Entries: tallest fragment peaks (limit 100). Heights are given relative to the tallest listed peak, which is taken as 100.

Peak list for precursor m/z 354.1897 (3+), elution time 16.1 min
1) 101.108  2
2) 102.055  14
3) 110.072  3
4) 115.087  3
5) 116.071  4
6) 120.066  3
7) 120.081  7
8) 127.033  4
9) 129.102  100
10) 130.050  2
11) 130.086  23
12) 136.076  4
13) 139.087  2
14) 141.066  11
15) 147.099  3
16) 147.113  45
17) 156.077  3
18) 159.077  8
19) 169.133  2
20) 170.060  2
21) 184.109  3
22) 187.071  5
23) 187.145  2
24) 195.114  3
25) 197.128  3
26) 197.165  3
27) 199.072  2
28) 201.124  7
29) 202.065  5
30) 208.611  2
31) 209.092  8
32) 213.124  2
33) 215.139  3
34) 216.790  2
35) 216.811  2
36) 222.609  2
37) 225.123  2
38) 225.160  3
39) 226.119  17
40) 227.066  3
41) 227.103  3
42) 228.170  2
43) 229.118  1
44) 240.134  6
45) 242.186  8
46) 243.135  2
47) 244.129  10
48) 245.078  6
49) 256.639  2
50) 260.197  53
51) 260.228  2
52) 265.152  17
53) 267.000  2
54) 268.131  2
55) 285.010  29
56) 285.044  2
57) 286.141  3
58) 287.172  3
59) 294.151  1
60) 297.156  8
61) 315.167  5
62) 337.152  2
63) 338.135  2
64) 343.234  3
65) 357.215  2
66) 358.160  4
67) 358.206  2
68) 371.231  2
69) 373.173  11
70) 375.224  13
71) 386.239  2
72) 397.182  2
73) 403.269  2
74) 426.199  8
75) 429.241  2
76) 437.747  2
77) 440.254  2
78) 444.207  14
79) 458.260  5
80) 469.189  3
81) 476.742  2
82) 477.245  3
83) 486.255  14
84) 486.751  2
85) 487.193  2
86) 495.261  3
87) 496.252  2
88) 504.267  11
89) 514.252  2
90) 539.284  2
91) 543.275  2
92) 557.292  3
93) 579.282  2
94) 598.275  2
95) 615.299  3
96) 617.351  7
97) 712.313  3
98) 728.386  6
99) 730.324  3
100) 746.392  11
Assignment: ADKEIEDLK
Confidence: near certain
Not ruled out: -
Modified residues: none
Chemical formula: C45H77N11O18
Intensity explained: 59%
Cleavages seen: 8 of 8
Precursor neutral mass: 1059.547 Da
Stretches of unproven order: none
Fragment matches: 101.11: K immonium | 102.06: E immonium | 129.10: y1-18 | 130.09: y1-17 | 147.11: y1 | 159.08: a2 | 187.07: b2 | 222.61: b4^2+ | 242.19: y2-18 | 260.20: y2 | 287.17: a3 | 297.16: b3-18 | 315.17: b3 | 357.22: y3-18 | 358.16: internal IED | 371.23: internal KEI | 373.17: internal DKE | 375.22: y3 | 426.20: b4-18 | 437.75: y7^2+ | 444.21: b4 | 486.26: y4-18 | 486.75: y8-17^2+ | 495.26: y8^2+ | 504.27: y4 | 539.28: b5-18 | 557.29: b5 | 617.35: y5 | 728.39: y6-18 | 746.39: y6

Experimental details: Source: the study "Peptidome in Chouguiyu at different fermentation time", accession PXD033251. Source organism: Siniperca chuatsi. The sample: material: fermented fish (Chouguiyu); treatment: spontaneous fermentation; time: 8 days fermentation; extract: peptide extract (0.01 M HCl, ethanol deproteinised). Enzyme: none (no digestion step). Instrument: Q Exactive HF, HCD.